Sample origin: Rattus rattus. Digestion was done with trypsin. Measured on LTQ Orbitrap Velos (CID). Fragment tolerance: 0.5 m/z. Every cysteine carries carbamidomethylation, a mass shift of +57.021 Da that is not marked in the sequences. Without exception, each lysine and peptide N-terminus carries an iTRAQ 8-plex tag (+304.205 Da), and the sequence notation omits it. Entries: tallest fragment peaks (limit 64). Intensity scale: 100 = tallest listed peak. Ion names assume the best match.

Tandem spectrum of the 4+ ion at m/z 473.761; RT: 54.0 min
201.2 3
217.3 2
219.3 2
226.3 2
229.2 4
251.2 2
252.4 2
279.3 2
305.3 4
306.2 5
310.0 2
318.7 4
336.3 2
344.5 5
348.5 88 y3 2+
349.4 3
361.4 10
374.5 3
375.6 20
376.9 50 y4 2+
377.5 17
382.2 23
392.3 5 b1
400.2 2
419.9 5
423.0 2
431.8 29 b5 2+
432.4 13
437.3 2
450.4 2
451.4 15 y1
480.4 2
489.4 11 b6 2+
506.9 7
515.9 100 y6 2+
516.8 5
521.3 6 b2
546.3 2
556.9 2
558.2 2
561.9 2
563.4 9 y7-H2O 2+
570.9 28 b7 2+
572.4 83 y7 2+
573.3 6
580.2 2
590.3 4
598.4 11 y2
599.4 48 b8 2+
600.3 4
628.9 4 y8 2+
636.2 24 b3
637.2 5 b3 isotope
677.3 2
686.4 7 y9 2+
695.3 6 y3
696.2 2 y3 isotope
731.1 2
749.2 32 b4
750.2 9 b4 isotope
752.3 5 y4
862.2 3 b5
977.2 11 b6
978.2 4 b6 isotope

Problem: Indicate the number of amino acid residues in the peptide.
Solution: Its length is 11 residues.

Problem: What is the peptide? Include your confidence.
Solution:
1. SEDILDYGPFK (confidence 0.99)

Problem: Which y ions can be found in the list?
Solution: y1, y2, y3, y4, y6, y7, y8 and y9.

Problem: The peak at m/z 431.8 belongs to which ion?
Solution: The identity of the m/z 431.8 peak is b5 2+: the first 5 residues (SEDIL), charge 2+.

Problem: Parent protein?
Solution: Dolichyl-diphosphooligosaccharide--protein glycosyltransferase subunit 1 (Rpn1, P07153, Rattus norvegicus), residues 192 to 202.

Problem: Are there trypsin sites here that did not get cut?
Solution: No missed sites.